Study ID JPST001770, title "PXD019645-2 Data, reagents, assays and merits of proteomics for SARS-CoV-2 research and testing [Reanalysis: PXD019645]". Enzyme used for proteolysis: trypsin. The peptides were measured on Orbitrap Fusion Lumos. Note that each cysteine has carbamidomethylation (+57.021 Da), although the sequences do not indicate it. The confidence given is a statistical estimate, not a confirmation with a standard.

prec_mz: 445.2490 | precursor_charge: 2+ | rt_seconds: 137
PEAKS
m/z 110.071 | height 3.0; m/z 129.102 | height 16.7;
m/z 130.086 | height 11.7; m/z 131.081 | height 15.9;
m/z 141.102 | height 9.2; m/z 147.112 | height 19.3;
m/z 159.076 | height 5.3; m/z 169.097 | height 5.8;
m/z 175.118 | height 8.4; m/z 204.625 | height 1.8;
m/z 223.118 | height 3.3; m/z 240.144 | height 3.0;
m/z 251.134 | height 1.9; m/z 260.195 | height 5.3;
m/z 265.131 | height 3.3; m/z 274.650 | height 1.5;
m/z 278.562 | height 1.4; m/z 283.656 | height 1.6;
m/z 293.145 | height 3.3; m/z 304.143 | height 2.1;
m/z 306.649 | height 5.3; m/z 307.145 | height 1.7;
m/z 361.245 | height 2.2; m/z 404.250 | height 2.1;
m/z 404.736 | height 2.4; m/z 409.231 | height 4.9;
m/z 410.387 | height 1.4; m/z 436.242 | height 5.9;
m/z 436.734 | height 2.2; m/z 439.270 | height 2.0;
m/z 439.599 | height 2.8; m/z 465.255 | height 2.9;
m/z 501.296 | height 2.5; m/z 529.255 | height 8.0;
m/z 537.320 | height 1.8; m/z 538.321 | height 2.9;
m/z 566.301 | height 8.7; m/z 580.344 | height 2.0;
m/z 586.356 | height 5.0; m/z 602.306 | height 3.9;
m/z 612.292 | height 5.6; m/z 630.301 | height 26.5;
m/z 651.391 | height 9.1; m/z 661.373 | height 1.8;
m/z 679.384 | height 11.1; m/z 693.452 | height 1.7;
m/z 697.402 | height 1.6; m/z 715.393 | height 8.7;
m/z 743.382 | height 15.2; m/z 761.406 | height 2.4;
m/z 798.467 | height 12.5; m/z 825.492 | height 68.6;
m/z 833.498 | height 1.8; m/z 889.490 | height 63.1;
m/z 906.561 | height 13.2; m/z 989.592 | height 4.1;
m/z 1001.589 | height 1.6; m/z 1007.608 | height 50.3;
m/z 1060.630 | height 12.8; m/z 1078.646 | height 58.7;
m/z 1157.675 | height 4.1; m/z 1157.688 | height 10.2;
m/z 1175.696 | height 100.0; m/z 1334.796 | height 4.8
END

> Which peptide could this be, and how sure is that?
M[+15.9949]RPQTLK
Match confidence: highly likely, 95%

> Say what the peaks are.
129.10 → y1-H2O
130.09 → y1-NH3
147.11 → y1
240.14 → b2-CH4SO
260.20 → y2
265.13 → b4^2
304.14 → b2
306.65 → b5-H2O^2
307.15 → b5-NH3^2
361.25 → y3
436.24 → prec-H2O^2
436.73 → prec-NH3^2
465.26 → b4-CH4SO
529.26 → b4
566.30 → b5-CH4SO
586.36 → y5
602.31 → a5
612.29 → b5-H2O
630.30 → b5
679.38 → b6-CH4SO
715.39 → a6
743.38 → b6
889.49 → prec

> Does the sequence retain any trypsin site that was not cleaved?
Zero missed sites.

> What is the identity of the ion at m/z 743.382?
At m/z 743.382 the ion is b6, which denotes the first 6 residues (MRPQTL), charge 1+.

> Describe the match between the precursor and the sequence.
Using the theoretical m/z of 445.2498, one obtains an error of -1.9 ppm.